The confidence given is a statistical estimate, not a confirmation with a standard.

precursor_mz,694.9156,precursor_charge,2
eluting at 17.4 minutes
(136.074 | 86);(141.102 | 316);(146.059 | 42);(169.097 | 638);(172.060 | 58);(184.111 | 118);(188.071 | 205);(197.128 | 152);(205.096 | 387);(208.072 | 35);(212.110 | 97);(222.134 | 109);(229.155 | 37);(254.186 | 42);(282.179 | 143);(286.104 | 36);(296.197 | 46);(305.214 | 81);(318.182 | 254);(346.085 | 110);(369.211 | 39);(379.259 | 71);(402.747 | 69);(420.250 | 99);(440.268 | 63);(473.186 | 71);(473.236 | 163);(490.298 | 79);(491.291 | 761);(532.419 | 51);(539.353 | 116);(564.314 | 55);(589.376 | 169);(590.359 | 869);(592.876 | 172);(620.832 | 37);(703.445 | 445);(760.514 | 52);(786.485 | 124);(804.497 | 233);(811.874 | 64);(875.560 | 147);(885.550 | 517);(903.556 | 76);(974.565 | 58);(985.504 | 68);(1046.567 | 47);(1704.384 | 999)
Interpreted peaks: 141.10 -> PA-CO internal, 169.10 -> PA internal, 197.13 -> VP internal, 205.10 -> y1, 282.18 -> PAI internal, 305.21 -> whole tag, 318.18 -> y2, 369.21 -> TVPA internal, 491.29 -> b1, 590.36 -> b2, 703.45 -> b3, 786.49 -> b4-H2O, 804.50 -> b4, 875.56 -> a5, 885.55 -> b5-H2O, 903.56 -> b5
Likeliest peptide: [TMTpro]-WVITVPAIW (confidence 95%)
Molecular formula: C64[13C]7H106N12[15N]2O14
Calculated mass: 1387.8188 Da
Precursor error: -1.6 ppm
Intensity explained: 60%
Bond coverage: 7 of 8
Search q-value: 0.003
Precursor neutral mass: 1387.817 Da
Peptide ends: one end was not made by the enzyme

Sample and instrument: Sample: Homo sapiens. Sample conditions: run type: fraction series; material: spinal cord tissue; extract: high-pH reversed-phase peptide fraction; fraction: 43. Cleaved with trypsin. Peptides were fragmented with HCD and the spectra were recorded on Orbitrap Astral.